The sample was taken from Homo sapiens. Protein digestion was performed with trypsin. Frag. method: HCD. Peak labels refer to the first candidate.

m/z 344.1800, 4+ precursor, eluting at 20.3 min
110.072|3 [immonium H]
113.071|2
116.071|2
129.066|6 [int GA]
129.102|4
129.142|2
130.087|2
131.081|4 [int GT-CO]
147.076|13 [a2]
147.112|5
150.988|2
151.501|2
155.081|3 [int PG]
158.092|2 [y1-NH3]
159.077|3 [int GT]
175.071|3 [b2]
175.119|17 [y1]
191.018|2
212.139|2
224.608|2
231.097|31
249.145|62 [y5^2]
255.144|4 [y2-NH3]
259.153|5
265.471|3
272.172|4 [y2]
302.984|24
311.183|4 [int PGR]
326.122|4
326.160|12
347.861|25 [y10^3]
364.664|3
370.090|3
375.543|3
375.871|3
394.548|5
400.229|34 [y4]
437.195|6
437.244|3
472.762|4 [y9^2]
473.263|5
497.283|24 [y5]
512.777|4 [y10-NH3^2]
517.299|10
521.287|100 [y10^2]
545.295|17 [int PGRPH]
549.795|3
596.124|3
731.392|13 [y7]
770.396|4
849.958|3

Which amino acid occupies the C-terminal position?
Arginine, R.

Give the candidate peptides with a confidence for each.
1) SSGTPGRPHPGAPR (almost certain, 99%)

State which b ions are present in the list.
b2.